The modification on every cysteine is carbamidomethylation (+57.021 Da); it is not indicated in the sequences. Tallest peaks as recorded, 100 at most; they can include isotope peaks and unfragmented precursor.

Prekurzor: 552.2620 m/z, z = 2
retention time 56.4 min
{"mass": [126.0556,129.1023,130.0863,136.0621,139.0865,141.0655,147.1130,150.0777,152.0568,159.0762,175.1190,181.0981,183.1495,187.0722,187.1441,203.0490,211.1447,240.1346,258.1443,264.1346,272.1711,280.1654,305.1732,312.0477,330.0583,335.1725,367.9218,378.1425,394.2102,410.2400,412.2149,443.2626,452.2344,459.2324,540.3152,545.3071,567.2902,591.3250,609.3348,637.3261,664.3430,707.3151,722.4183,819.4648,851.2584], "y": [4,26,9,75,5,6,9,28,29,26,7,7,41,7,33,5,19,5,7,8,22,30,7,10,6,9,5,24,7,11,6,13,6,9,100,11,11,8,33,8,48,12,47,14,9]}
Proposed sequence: DAPIS(+79.97)PPAQK, 0.99
Modified residues: phosphorylation on S5
Monoisotopic mass: 1102.5060 Da
Precursor mass error: +3.1 ppm
Matched intensity: 42%
Cleavages seen: 5 of 9
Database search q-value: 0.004
Precursor neutral mass: 1102.509 Da
Identified fragments: 147.11 [y1+], 443.26 [y4+], 540.32 [y5+], 707.32 [y6+], 459.23 [y8++], 187.07 [b2+], 129.10 [y1-H2O+], 130.09 [y1-NH3+], 258.14 [y2-NH3+], 609.33 [y6-H3PO4+], 305.17 [y6-H3PO4++], 722.42 [y7-H3PO4+], 410.24 [y8-H3PO4++], 159.08 [a2+], 378.14 [int. PIS(+79.97)], 394.21 [int. PPAQ]

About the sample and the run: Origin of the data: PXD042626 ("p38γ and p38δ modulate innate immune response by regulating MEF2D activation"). The origin of the sample is Mus musculus. Peritoneal macrophage lysate (0.5 mg) reduced with TCEP, alkylated with chloroacetamide, trypsin digested; TiO2 phosphopeptide enrichment, HLB desalting; nano reversed-phase LC 240-min gradient, Q Exactive, top-12 data-dependent HCD; PEAKS search. Peptides were produced with trypsin as the protease. Data acquired on Q Exactive HF.